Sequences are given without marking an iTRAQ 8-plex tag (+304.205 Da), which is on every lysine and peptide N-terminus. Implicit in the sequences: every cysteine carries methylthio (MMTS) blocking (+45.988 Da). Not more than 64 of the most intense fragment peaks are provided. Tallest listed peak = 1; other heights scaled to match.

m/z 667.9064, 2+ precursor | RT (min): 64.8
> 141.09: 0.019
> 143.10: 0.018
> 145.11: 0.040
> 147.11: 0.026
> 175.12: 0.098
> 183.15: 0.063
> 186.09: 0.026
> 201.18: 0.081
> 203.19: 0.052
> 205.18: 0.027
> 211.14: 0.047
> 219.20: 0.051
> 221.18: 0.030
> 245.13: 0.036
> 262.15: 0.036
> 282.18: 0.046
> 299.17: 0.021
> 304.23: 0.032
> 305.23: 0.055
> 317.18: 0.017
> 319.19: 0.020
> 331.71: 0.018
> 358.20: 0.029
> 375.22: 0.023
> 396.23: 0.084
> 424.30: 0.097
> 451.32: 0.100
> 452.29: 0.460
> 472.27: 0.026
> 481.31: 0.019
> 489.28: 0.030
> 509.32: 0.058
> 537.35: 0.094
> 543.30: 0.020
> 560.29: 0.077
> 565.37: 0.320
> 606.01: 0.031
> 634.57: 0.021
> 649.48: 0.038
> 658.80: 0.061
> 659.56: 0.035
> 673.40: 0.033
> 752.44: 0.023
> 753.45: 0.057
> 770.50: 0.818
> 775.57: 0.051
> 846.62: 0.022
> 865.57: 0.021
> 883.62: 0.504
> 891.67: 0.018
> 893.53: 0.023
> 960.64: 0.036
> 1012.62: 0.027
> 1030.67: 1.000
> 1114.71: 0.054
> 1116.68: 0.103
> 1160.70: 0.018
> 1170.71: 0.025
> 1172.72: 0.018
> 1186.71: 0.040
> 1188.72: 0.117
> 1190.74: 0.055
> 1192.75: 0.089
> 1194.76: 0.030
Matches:
- FLPIANISR: 99%
PTMs: only the fixed ones
Molecular formula: C55[13C]7H103N16[15N]O15
Measured neutral mass: 1333.798 Da
Order not shown by the fragments: none
Fragment annotation:
- y(1), 175.12
- y(2), 262.15
- y(3), 375.22
- y(4), 489.28
- y(5), 560.29
- y(6), 673.40
- y(7), 770.50
- y(8), 883.62
- b(1), 452.29
- b(2), 565.37
- b(4), 775.57
- b(5), 846.62
- b(6), 960.64
- b(8), 1160.70
- y(3)-NH3, 358.20
- y(4)-NH3, 472.27
- y(5)-NH3, 543.30
- y(7)-H2O, 752.44
- y(7)-NH3, 753.45
- y(8)-H2O, 865.57
- a(1), 424.30
- a(2), 537.35
- a(3), 634.57

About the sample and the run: Species sampled: Vitis vinifera. The digesting enzyme was trypsin. MS/MS acquired on LTQ Orbitrap Velos. Fragment masses are of low resolution, good to about 0.5 m/z.